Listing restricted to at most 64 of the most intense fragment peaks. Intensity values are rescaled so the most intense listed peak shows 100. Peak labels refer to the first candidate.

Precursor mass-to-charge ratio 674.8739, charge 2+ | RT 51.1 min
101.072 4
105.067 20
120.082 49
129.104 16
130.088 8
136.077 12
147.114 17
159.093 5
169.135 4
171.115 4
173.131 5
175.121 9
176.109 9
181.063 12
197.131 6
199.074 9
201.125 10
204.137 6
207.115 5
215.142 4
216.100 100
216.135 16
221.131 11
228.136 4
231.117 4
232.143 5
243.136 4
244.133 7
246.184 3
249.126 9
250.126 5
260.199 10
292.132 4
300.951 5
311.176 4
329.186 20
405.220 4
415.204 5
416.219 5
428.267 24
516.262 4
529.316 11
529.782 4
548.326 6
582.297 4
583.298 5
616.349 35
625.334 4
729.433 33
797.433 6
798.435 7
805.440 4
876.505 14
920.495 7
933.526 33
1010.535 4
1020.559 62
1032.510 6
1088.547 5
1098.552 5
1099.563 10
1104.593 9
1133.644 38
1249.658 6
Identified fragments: 175.121 -> y1 +R; 232.143 -> y2 +G; 428.267 -> y4 +PV; 529.316 -> y5 +T; 616.349 -> y6 +S; 729.433 -> y7 +L; 876.505 -> y8 +F; 933.526 -> y9 +G; 1020.559 -> y10 +S; 1133.644 -> y11 +L; 216.100 -> b2 +SQ; 329.186 -> b3 +L; 416.219 -> b4 +S; 199.074 -> b2-NH3; 311.176 -> b3-H2O; 169.135 -> int PV-CO; 173.131 -> int LS-CO; 197.131 -> int PV; 201.125 -> int LS; 292.132 -> int SGF; 405.220 -> int LSGF; 101.072 -> Imm-Q; 120.082 -> Imm-F
Candidates, best first:
1) SQLSGFLSTPVGR	0.99
Modifications: none | Bonds covered: 10 of 12 | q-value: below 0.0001 | Source protein: Endonuclease MutS2 (mutS2, A0AB35FXF8) | Organism: Leuconostoc gelidum | Precursor neutral mass: 1347.733 Da | Order not shown by the fragments: S1-Q2, P10-V11

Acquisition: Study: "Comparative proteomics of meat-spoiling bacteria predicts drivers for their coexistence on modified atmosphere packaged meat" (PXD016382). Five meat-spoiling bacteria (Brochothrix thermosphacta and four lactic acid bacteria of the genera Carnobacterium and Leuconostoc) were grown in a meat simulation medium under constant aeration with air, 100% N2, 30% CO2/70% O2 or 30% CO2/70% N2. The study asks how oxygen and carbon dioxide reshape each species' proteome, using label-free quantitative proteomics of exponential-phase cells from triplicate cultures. Recorded for this sample: material: bacterial cells; medium: meat simulation medium; time: exponential growth phase. The digesting enzyme was trypsin. Instrument used: Q Exactive HF-X. Fragmentation used: HCD.